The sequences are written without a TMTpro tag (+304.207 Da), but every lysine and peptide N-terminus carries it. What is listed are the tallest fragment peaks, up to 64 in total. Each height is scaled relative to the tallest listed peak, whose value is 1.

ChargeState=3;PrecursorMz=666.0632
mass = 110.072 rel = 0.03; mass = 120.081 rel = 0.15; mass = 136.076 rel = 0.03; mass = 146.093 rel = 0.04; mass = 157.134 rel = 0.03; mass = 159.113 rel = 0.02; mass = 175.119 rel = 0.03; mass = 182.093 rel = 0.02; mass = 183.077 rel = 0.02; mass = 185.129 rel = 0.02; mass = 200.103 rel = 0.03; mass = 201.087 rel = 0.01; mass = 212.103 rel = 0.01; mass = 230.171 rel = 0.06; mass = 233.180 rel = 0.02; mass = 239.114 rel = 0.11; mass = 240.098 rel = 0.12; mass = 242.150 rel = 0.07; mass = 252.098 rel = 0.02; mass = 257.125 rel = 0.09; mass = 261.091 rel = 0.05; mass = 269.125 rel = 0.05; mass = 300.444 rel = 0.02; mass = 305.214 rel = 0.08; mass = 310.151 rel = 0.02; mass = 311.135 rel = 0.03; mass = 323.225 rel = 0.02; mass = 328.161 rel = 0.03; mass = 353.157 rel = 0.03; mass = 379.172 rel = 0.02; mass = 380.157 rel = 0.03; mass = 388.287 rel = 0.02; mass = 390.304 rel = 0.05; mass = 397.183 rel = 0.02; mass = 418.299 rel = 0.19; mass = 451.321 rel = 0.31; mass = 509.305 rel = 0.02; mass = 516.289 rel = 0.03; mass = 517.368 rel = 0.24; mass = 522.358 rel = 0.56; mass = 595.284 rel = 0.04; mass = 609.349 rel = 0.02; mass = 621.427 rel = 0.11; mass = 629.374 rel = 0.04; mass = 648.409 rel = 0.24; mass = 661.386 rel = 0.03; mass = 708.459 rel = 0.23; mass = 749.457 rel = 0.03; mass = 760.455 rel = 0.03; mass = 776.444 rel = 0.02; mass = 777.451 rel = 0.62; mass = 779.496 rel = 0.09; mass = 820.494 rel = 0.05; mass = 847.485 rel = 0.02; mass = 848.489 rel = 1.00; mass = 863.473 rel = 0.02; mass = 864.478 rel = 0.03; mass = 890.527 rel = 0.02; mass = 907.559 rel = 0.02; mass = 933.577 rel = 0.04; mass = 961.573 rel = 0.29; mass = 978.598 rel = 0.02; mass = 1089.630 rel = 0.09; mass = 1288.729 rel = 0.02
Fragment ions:
internal-AI-CO 157.13
internal-EA-H2O 183.08
internal-AI 185.13
internal-QA 200.10
internal-EA 201.09
internal-IQ 242.15
internal-QQ 257.13
internal-ME 261.09
tag ion 305.21
internal-QQA 328.16
a1 390.30
b1 418.30
y1 451.32
y7-H2O^2 509.31
b2 517.37
y2 522.36
y3 621.43
b3 648.41
y4 708.46
a4 749.46
b4 777.45
y5 779.50
a5 820.49
b5 848.49
y6-NH3 890.53
y6 907.56
a6 933.58
b6 961.57
b7 1089.63
b9 1288.73
ID: IVMEAIQQASVAK (0.99)
Elemental formula: C76[13C]14H156N18[15N]4O25S | Theoretical neutral mass: 1995.1684 Da | Share of listed intensity explained: 79% | Backbone bonds with an ion: 12 of 12 | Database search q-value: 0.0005 | From protein: Polyribonucleotide nucleotidyltransferase 1, mitochondrial (PNPT1, Q8TCS8) | Organism: Homo sapiens

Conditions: Taxonomy: Homo sapiens. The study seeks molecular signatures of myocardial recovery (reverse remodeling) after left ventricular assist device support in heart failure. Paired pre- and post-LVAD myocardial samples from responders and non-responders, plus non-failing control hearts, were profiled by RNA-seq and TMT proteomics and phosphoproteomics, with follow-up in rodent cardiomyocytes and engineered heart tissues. Protein digestion was performed with trypsin. Measured on Q Exactive HF-X. Processing: isotope clusters collapsed and converted to charge 1; other peaks left as measured.